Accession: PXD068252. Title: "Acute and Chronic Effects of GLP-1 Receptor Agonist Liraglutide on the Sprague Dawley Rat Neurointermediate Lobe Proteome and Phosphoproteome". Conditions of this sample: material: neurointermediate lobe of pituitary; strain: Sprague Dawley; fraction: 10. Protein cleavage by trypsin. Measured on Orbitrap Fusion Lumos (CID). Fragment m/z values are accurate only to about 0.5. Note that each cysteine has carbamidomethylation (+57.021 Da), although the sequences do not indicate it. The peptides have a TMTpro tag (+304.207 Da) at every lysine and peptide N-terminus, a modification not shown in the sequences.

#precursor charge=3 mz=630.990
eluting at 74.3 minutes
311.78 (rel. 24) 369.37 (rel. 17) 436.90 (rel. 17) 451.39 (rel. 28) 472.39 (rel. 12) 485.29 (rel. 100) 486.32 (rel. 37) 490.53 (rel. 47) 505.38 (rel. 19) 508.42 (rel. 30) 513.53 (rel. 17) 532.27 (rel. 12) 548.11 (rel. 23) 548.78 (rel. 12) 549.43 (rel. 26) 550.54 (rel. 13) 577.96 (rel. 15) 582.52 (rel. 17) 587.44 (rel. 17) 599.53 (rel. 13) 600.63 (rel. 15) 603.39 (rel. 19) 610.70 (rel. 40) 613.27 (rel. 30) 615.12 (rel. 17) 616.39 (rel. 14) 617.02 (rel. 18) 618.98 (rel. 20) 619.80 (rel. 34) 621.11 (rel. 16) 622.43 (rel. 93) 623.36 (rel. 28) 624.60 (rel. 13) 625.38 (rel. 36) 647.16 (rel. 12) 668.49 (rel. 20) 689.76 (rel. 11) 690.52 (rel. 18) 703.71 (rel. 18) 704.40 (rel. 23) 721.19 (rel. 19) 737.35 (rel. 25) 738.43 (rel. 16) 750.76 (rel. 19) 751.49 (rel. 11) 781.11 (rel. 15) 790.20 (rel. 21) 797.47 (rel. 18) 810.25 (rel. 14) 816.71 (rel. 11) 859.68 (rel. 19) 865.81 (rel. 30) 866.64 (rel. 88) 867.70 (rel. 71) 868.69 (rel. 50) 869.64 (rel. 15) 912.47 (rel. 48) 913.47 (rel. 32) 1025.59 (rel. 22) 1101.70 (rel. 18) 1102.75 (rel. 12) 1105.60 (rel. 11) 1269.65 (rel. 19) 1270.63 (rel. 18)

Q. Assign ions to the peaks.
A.
y4 485.29
y5 +H 622.43
y5²⁺ 311.78
y6 +D 737.35
y6²⁺ 369.37
y7 +E 866.64
y8²⁺ +L 490.53
y9²⁺ +D 548.11
y12²⁺ +LYE 750.76
b2 +SL 505.38
b3 +Y 668.49
b4 +E 797.47
b5 +D 912.47
b6 +L 1025.59
b6²⁺ 513.53
b7²⁺ +E 577.96
b8 +D 1269.65
parent-H2O³⁺ 625.38
y4+i 486.32
y5+i 623.36
b5+i 913.47
b8+i 1270.63

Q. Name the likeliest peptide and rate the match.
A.
  SLYEDLEDHPNVR - 0.99

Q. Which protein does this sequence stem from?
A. von Hippel-Lindau disease tumor suppressor (Vhl, Q64259), residues 149 to 161.